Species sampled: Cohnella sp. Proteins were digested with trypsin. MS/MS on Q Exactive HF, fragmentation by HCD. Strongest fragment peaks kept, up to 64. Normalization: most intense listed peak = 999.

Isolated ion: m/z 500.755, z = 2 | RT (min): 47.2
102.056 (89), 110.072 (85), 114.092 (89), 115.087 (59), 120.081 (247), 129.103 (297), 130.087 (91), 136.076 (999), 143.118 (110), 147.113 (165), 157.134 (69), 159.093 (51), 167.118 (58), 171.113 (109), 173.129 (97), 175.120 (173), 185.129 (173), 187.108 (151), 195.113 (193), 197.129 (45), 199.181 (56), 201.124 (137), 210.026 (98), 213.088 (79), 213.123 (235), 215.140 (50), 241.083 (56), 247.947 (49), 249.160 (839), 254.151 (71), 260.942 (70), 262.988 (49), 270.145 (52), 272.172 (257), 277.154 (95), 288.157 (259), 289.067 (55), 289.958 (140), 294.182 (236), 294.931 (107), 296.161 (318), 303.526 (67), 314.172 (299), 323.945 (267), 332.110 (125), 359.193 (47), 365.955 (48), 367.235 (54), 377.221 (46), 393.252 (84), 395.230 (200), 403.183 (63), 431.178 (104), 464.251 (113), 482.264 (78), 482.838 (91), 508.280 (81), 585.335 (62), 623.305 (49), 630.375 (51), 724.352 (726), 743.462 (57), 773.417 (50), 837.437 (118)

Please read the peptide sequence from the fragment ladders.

The neutral mass is 999.495 Da for the 2+ precursor at m/z 500.755.

y series (read from the C-terminus; start 19.018, water plus a proton):
y1 147.113: +128.095 = K
y2 294.182: +147.069 = F
y3 393.252: +99.070 = V
y4 508.280: +115.028 = D
y5 623.305: +115.025 = D
y6 724.352: +101.047 = T
y7 837.437: +113.085 = L/I
Subtracting the last y ion from MH+: 163.07 = Y

The match is YITDDVFK (calculated mass 999.491 Da). Telling L from I takes more than these masses.

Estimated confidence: very high
Fragment ions: 136.08 Imm-Y, 249.16 a2, 724.35 y6, 129.10 y1-H2O, 120.08 Imm-F, 294.18 y2, 147.11 y1, 332.11 int TDD, 837.44 y7, 431.18 int TDDV, 277.15 b2, 130.09 y1-NH3, 393.25 y3, 508.28 y4, 623.31 y5